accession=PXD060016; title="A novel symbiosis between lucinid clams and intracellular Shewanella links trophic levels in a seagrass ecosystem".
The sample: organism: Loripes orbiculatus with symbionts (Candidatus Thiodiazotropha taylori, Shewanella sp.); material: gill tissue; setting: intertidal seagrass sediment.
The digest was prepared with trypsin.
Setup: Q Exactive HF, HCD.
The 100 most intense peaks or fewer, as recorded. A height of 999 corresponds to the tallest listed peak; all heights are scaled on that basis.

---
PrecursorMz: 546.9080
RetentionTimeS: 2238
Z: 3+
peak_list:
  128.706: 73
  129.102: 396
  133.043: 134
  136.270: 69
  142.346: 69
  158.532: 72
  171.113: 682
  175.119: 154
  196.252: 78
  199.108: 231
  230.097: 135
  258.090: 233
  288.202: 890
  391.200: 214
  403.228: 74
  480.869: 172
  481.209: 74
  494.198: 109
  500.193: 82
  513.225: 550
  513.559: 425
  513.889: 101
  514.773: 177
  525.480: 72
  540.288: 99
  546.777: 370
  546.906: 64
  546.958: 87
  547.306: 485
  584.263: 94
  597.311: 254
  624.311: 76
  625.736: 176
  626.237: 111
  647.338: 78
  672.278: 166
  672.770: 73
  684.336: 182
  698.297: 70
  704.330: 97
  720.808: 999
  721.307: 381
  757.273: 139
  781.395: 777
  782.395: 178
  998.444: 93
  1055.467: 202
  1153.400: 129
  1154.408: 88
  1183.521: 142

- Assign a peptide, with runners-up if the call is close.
  TPPC(cam)QGGC(cam)PSGHDIR, 99%

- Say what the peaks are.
  175.119 y1 | 288.202 y2 | 403.228 y3 | 540.288 y4 | 597.311 y5 | 684.336 y6 | 781.395 y7 | 391.200 y7^2+ | 998.444 y9 | 1055.467 y10 | 1183.521 y11 | 672.278 y12^2+ | 720.808 y13^2+ | 513.225 y14^3+ | 199.108 b2 | 698.297 b7 | 171.113 a2 | 546.906 prec^3+ | 230.097 int(PC(cam)-CO) | 258.090 int(PC(cam)) | 494.198 int(PSGHD) | 500.193 int(PC(cam)QGG) | 133.043 C(cam) immonium | 513.559 y14^3+ isotope | 513.889 y14^3+ 2nd isotope | 721.307 y13^2+ isotope | 782.395 y7 isotope